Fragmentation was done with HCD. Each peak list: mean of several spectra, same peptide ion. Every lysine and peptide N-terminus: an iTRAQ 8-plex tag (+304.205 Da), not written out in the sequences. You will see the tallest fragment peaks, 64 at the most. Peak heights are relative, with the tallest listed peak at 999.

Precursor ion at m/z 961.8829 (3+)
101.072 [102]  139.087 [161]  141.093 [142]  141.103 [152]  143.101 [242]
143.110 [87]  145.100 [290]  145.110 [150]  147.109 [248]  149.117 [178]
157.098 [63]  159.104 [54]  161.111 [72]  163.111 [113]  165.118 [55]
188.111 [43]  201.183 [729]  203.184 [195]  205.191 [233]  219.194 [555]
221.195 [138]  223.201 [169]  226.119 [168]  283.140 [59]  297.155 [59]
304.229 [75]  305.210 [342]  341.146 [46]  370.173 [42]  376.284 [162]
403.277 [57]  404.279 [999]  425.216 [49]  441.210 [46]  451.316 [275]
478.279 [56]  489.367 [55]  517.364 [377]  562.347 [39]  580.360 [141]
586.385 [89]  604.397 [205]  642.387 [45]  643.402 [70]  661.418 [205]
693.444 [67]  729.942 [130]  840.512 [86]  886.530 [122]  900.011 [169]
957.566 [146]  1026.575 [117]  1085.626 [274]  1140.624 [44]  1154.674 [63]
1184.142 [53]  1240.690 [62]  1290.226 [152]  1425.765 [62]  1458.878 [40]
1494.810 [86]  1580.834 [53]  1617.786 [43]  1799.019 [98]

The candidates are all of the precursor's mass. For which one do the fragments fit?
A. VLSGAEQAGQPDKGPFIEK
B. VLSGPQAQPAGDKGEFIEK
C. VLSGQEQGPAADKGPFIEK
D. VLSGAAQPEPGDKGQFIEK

Answer B: VLSGPQAQPAGDKGEFIEK.

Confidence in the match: confident, 99%
Fragment matches:
immonium Q	101.07
int(PQ)	226.12
int(GPQ)	283.14
int(PQA)	297.16
whole tag	305.21
int(PAGD)	341.15
int(SGPQ)	370.17
a1	376.28
b1	404.28
int(PQAQ)	425.22
y1	451.32
a2	489.37
b2	517.36
y2-H2O	562.35
y2	580.36
b3-H2O	586.39
b3	604.40
b4-H2O	643.40
b4	661.42
y3	693.44
y7++	729.94
y4	840.51
b6	886.53
y11++	900.01
b7	957.57
y6	1026.58
b8	1085.63
y16++	1140.62
y17++	1184.14
y18++	1240.69
b12	1425.77
y7	1458.88
y11	1799.02